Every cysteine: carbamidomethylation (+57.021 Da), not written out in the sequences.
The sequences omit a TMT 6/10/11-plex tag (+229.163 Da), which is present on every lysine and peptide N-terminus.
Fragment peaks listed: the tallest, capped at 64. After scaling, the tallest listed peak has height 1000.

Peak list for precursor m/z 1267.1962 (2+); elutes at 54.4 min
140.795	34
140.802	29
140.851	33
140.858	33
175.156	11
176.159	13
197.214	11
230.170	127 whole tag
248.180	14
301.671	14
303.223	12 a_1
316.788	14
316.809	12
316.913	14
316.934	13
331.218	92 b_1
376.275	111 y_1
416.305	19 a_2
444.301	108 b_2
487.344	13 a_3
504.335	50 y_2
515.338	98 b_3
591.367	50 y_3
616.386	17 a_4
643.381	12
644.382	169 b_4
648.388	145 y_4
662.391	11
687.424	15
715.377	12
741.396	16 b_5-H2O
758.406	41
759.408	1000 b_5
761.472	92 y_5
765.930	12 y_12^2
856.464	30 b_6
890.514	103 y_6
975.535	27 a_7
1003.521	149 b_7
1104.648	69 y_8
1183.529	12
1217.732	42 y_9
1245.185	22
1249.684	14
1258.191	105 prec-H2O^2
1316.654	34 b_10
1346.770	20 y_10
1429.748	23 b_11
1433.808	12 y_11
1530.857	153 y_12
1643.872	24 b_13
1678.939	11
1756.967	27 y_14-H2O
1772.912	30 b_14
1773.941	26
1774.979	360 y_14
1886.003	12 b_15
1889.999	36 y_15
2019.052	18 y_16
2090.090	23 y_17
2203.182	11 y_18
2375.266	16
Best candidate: TLAEDPFPSELTIELGSQK
How sure: 0.99
Lower-ranked matches: -
Molecular formula: C108[13C]8H187N23[15N]2O37
Theoretical neutral mass: 2532.3729 Da
Intensity explained: 89%
Backbone bonds with an ion: 17 of 18
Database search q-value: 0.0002
Taxon: Oceanidesulfovibrio marinus
Observed mass: 2532.378 Da
Order not fixed by the main ion series: T12-I13

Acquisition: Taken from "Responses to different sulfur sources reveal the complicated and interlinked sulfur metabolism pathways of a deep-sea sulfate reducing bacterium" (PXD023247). The origin of the sample is Oceanidesulfovibrio marinus. Digestion enzyme: trypsin. Instrument: Q Exactive Plus; fragmentation: HCD.